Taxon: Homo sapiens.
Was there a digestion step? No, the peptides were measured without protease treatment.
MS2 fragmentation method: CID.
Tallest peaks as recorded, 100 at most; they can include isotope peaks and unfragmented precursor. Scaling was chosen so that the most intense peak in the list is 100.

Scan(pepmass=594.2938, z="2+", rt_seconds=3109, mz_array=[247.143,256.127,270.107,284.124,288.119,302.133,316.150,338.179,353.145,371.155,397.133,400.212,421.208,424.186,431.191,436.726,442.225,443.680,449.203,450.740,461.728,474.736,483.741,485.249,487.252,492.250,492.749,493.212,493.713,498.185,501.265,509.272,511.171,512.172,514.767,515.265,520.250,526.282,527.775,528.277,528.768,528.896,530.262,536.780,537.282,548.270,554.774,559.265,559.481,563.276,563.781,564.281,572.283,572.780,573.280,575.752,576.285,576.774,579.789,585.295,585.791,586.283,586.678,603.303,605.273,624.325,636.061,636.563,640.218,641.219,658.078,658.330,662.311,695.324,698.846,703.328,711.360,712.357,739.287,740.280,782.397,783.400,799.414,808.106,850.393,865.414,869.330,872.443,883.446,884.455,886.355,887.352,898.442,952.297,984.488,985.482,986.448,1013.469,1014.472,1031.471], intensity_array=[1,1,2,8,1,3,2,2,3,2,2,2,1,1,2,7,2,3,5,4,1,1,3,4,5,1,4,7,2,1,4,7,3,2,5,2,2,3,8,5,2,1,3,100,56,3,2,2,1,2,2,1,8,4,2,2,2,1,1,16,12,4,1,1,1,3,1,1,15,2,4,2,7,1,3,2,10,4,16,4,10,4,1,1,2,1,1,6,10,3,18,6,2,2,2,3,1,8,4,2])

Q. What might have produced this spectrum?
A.
1. DATTASRFYR, firm

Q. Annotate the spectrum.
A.
| m/z | ion |
|---|---|
| 270.11 | b_3-H2O |
| 288.12 | b_3 |
| 338.18 | y_2 |
| 371.16 | b_4-H2O |
| 400.21 | y_6++ |
| 442.23 | y_7-NH3++ |
| 450.74 | y_7++ |
| 485.25 | y_3 |
| 492.25 | y_8-H2O++ |
| 492.75 | y_8-NH3++ |
| 501.27 | y_8++ |
| 527.78 | y_9-H2O++ |
| 528.28 | y_9-H2O++ isotope |
| 536.78 | y_9++ |
| 537.28 | y_9++ isotope |
| 585.30 | precursor-H2O++ |
| 585.79 | precursor-H2O++ isotope |
| 624.33 | y_4-NH3 |
| 703.33 | b_7 |
| 711.36 | y_5-NH3 |
| 712.36 | y_5-NH3 isotope |
| 782.40 | y_6-NH3 |
| 783.40 | y_6-NH3 isotope |
| 799.41 | y_6 |
| 850.39 | b_8 |
| 883.45 | y_7-NH3 |
| 884.46 | y_7-NH3 isotope |
| 984.49 | y_8-NH3 |
| 1013.47 | b_9 |
| 1014.47 | b_9 isotope |

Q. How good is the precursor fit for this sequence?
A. Theoretical m/z = 594.2938, thus error = 0.0 ppm.

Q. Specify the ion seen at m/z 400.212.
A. For m/z 400.212, the assignment is y_6++: the last 6 residues (ASRFYR), charge 2+.